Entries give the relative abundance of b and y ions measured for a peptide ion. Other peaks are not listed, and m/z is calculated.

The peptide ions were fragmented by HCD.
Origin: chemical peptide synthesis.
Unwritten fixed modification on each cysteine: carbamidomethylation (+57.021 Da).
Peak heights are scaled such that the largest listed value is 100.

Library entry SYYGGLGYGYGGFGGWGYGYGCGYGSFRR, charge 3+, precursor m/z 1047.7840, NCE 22
175.12 2 y1
251.10 18 b2
311.67 2 y5^2
414.17 6 b3
421.72 1 y7^2
471.19 3 b4
528.21 5 b5
530.24 5 y9^2
611.77 2 y10^2
640.29 7 y11^2
641.29 8 b6
698.31 3 b7
721.82 3 y12^2
750.33 9 y13^2
843.37 8 y14^2
861.38 6 b8
871.88 3 y15^2
900.39 9 y16^2
918.40 1 b9
973.92 3 y17^2
1002.43 9 y18^2
1030.94 33 y19^2
1081.46 2 b10
1112.48 13 y20^2
1140.99 68 y21^2
1222.54 31 y10
1251.03 100 y23^2
1307.57 15 y24^2
1336.08 22 y25^2
1342.57 1 b13
1364.59 54 y26^2
1446.12 31 y27^2

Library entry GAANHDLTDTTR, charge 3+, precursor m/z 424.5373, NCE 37
129.07 43 b2
175.12 43 y1
200.10 2 b3
276.17 21 y2
377.21 100 y3
451.20 4 b5
479.73 21 y8^2
492.24 62 y4
536.75 3 y9^2
566.23 14 b6
572.27 1 y10^2
593.29 42 y5
679.32 4 b7
706.37 38 y6
821.40 41 y7
958.46 5 y8

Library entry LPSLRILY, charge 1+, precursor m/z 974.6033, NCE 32
182.08 4 y1
211.14 16 b2
298.18 29 b3
411.26 15 b4
564.35 12 y4
567.36 100 b5
677.43 15 y5
680.45 25 b6
764.47 23 y6
793.53 73 b7
861.52 10 y7

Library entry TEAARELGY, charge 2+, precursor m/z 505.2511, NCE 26
182.08 18 y1
231.10 44 b2
239.10 19 y2
302.13 5 b3
352.19 1 y3
386.20 2 b7^2
390.21 2 y7^2
414.71 3 b8^2
454.73 1 y8^2
529.27 1 b5
637.33 6 y5
658.32 5 b6
708.37 17 y6
771.40 23 b7
779.40 100 y7
828.42 19 b8
908.45 7 y8

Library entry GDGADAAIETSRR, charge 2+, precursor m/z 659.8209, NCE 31
175.12 13 y1
230.08 3 b3
416.74 2 y7^2
452.25 53 y8^2
487.18 2 b6
519.30 5 y4
558.22 3 b7
573.80 100 y11^2
631.31 8 y12^2
648.34 3 y5
761.43 2 y6
832.46 2 y7
1144.52 4 b12

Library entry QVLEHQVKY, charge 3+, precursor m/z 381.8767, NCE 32
182.08 100 y1
228.13 17 b2
310.18 62 y2
337.68 55 y5^2
402.21 19 y6^2
409.24 14 y3
417.73 2 b7^2
458.75 36 y7^2
481.77 19 b8^2
537.30 21 y4
607.32 52 b5
674.36 31 y5
803.40 12 y6

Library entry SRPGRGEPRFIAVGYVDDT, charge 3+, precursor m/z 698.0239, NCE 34
120.07 50 y1
235.09 35 y2
244.14 24 b2
277.66 11 b5^2
306.17 4 b6^2
350.12 7 y3
370.69 72 b7^2
398.21 2 b4
449.19 2 y4
554.32 4 b5
570.80 4 b10^2
611.34 7 b6
627.35 7 b11^2
662.87 24 b12^2
712.40 17 b13^2
740.38 13 b7
740.91 100 b14^2
822.44 85 b15^2
871.98 20 b16^2
924.97 13 y17^2
929.49 24 b17^2
987.00 7 b18^2
1352.68 11 y12

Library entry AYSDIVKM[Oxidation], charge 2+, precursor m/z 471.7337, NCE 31
166.05 22 y1
235.11 43 b2
253.65 3 y4^2
294.15 100 y2
322.14 5 b3
393.22 42 y3
436.22 2 y7^2
437.17 6 b4
506.30 21 y4
550.25 2 b5
621.33 20 y5
708.36 82 y6
871.42 5 y7

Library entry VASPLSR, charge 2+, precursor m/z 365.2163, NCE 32
171.11 58 b2
175.12 41 y1
236.65 59 y4^2
258.14 24 b3
262.15 22 y2
280.16 9 y5^2
375.24 39 y3
472.29 75 y4
559.32 100 y5
630.36 72 y6

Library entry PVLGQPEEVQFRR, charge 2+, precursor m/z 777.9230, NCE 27
175.12 85 y1
197.13 68 b2
310.21 25 b3
495.29 81 b5
530.78 25 y8^2
679.86 82 y11^2
705.42 63 y5
834.46 26 y6
850.43 27 b8
1060.55 100 y8
1380.73 62 b12

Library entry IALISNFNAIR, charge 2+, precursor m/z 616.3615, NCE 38
175.12 20 y1
185.13 100 b2
288.20 4 y2
298.21 31 b3
359.24 6 y3
473.28 9 y4
620.35 11 y5
734.39 17 y6
821.43 97 y7
934.51 41 y8
1047.59 20 y9
1118.63 12 y10

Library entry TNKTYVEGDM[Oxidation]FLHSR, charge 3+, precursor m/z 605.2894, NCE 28
175.12 7 y1
200.11 7 y3^2
216.10 29 b2
262.15 29 y2
344.19 21 b3
399.21 57 y3
403.70 29 y6^2
445.24 21 b4
461.22 7 y7^2
489.73 29 y8^2
512.29 29 y4
554.25 36 y9^2
603.78 50 y10^2
608.30 14 b5
659.36 36 y5
685.31 57 y11^2
707.37 14 b6
735.84 100 y12^2
799.89 64 y13^2
806.40 14 y6
978.45 29 y8
1008.46 14 b9
1107.49 21 y9

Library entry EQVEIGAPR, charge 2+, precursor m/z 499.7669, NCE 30
175.12 6 y1
257.16 1 y5^2
258.11 29 b2
272.17 21 y2
343.21 7 y3
357.18 4 b3
400.23 100 y4
486.22 3 b4
513.31 58 y5
642.36 69 y6
741.43 59 y7